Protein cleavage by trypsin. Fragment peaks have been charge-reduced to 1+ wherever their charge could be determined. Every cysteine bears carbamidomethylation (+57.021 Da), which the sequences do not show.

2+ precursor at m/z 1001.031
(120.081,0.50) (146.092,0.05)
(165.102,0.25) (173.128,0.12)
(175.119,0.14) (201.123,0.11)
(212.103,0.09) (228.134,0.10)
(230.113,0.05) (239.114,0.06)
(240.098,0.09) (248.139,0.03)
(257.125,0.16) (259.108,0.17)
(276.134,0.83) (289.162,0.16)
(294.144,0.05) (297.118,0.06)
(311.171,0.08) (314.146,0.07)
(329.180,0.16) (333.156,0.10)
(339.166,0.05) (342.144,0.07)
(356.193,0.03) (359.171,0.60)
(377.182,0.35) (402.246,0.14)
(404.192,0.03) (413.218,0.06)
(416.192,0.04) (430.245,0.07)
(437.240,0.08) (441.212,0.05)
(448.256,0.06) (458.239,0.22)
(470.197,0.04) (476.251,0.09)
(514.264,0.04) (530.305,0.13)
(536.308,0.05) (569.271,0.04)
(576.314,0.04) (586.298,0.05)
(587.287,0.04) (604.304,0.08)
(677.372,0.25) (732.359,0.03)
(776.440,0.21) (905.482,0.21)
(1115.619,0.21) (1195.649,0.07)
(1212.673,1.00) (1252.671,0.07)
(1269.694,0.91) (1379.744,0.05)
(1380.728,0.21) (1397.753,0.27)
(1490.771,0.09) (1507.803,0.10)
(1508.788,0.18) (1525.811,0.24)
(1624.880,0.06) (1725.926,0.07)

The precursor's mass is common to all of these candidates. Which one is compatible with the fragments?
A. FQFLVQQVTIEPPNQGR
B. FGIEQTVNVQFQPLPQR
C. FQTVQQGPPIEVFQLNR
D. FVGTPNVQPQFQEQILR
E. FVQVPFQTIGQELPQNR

Answer: C

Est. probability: 99%
Fragment ions: 120.081 is immonium F; 173.128 is int TV-CO; 175.119 is y1; 201.123 is int TV; 212.103 is int QT-H2O; 228.134 is int VQ; 230.113 is int QT; 248.139 is a2; 257.125 is int QQ; 259.108 is b2-NH3; 276.134 is b2; 289.162 is y2; 311.171 is int QTV-H2O; 314.146 is int QQG; 329.180 is int QTV; 356.193 is int VQQ; 359.171 is b3-H2O; 377.182 is b3; 402.246 is y3; 437.240 is int PPIE; 448.256 is a4; 458.239 is b4-H2O; 476.251 is b4; 530.305 is y4; 536.308 is int PPIEV; 576.314 is a5; 586.298 is b5-H2O; 587.287 is b5-NH3; 604.304 is b5; 677.372 is y5; 776.440 is y6; 905.482 is y7; 1115.619 is y9; 1195.649 is y10-NH3; 1212.673 is y10; 1252.671 is y11-NH3; 1269.694 is y11; 1379.744 is y12-H2O; 1380.728 is y12-NH3; 1397.753 is y12; 1507.803 is y13-H2O; 1508.788 is y13-NH3; 1525.811 is y13; 1624.880 is y14; 1725.926 is y15